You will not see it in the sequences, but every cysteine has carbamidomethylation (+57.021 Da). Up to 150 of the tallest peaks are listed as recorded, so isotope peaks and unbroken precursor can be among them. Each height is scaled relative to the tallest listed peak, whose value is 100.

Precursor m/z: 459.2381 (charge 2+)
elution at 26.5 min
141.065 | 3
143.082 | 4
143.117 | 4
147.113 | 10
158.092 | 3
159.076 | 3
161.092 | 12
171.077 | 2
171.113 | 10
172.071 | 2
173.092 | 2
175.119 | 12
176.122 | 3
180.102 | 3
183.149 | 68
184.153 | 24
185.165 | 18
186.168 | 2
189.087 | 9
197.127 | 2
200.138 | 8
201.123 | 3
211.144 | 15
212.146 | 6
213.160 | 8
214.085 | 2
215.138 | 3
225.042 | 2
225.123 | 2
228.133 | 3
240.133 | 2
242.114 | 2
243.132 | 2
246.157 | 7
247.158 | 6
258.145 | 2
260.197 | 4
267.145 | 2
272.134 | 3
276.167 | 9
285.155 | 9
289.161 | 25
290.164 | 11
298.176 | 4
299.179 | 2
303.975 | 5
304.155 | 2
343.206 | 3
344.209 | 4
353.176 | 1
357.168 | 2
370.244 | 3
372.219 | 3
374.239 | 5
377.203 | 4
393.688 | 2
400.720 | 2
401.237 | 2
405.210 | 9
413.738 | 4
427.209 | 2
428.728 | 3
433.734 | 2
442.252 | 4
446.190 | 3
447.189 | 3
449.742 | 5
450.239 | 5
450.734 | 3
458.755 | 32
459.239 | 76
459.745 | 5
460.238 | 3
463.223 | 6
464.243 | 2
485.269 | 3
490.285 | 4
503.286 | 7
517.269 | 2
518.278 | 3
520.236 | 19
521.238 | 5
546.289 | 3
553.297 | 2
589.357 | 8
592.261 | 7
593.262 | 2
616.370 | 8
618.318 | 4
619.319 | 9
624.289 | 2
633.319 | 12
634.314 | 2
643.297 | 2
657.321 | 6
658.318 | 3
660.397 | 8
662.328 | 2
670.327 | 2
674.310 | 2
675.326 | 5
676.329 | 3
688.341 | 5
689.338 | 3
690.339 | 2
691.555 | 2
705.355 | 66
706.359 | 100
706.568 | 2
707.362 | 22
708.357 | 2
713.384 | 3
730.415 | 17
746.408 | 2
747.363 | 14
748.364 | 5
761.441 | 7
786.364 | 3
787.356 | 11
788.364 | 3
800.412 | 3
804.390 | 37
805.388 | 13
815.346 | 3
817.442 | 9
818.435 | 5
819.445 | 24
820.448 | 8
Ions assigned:
m/z 175.12: y1
m/z 276.17: y2
m/z 405.21: y3
m/z 520.24: y4
m/z 633.32: y5
m/z 747.36: y6
m/z 804.39: y7
m/z 171.11: b2
m/z 285.16: b3
m/z 158.09: y1-NH3
m/z 787.36: y7-NH3
m/z 393.69: y7-H2O^2
m/z 267.15: b3-H2O
m/z 143.12: a2
m/z 459.24: precursor^2
m/z 176.12: y1+i
m/z 521.24: y4+i
m/z 748.36: y6+i
m/z 788.36: y7-NH3+i
m/z 805.39: y7+i
First choice: LGNLDETR
Match probability: 0.99
Modifications: none | Elemental formula: C37H64N12O15 | Theoretical neutral mass: 916.4614 Da | Error: +0.3 ppm | Bonds covered: 7 of 7 | Protein match: Corticoliberin (CRH, Q95MI6) | Location: 73-80 | Residues whose order the peaks leave open: none
Likely also present: TSNLENIK, charge 2, m/z 459.75; its peaks: y1 147.11, b2 189.09, y2 260.20, y3 374.24, y4 503.29, y5 616.37, y7 817.44

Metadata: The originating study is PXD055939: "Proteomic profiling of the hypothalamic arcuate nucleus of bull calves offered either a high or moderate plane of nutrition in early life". The sample analysed here came from Bos taurus. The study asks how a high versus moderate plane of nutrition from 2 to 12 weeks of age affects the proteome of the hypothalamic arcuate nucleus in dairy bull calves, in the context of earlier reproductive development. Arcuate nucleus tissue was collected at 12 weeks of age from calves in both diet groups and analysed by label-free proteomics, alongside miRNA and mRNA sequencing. Recorded for this sample: material: hypothalamic arcuate nucleus. enzyme=trypsin. The mass spectrometer used was Q Exactive HF, with HCD as the fragmentation method.